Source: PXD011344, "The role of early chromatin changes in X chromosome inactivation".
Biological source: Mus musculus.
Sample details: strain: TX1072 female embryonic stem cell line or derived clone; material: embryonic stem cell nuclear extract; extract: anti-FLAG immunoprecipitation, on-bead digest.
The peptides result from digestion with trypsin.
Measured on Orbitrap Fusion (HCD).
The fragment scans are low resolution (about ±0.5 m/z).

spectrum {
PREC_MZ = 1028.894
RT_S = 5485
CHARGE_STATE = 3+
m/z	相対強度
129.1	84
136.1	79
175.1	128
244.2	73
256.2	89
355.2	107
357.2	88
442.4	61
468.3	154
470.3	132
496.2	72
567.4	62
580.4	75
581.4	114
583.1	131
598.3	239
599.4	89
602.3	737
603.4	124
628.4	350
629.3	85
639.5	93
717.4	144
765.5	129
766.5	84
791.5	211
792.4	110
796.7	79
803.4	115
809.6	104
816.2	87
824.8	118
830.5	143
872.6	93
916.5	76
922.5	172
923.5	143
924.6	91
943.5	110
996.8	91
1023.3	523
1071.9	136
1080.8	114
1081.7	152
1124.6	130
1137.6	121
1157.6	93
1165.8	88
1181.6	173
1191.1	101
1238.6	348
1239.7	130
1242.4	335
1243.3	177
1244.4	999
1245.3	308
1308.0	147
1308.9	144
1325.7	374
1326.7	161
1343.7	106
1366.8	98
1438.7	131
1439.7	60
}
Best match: KDLLQPEVAVALLEAQAGTGHIIDPATSAR
Chance of being right: 99%
Modifications: none | Theoretical neutral mass: 3083.6615 Da | Bond coverage: 16 of 29 | Observed mass: 3083.660 Da | Order not fixed by the main ion series: K1-D2, P6-V8, A9-V10, L13-Q16, A17-G18, G20-H21, P25-A29
Ions assigned:
175.1  y1
244.2  b2
357.2  b3
442.4  a4
470.3  b4
580.4  b5-H2O
581.4  b5-NH3
583.1  b11(2+)
598.3  b5
599.4  b5 isotope
602.3  y6
603.4  y6 isotope
639.5  b12(2+)
717.4  y7
830.5  y8
872.6  y26(3+)
943.5  y9
996.8  y20(2+)
1023.3  precursor-H2O(3+)
1071.9  b21(2+)
1081.7  y22(2+)
1137.6  y11
1238.6  y12
1239.7  y12 isotope
1242.4  b24(2+)
1244.4  y25(2+)
1366.8  y14